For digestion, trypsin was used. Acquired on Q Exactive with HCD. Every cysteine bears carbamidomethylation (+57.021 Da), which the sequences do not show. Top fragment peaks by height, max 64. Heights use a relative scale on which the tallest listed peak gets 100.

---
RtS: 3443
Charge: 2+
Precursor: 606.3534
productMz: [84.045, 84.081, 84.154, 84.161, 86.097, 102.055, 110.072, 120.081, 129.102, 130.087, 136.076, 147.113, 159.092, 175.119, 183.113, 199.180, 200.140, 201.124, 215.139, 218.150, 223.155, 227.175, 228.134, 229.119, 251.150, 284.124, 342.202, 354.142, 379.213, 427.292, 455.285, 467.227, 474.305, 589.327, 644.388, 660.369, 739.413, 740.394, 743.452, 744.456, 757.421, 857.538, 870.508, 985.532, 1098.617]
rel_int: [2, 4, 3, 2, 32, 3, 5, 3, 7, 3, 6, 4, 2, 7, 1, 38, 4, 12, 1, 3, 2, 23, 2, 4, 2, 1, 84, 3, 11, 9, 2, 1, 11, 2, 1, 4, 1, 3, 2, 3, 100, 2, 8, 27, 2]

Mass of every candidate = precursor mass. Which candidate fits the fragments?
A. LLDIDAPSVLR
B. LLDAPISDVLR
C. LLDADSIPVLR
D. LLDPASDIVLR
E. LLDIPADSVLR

Option E, LLDIPADSVLR. Match counts for b and y ions: 10 for A, 7 for B, 6 for C, 6 for D and 12 for E.

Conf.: firm
Interpreted peaks: imm. L/I at 86.097, y1 at 175.119, a2 at 199.180, internal LD-CO at 201.124, b2 at 227.175, internal LD at 229.119, internal PAD at 284.124, b3 at 342.202, y7(2+) at 379.213, a4 at 427.292, b4 at 455.285, y4 at 474.305, y5 at 589.327, y6 at 660.369, y7-H2O at 739.413, y7-NH3 at 740.394, y7 at 757.421, y8 at 870.508, y9 at 985.532, y10 at 1098.617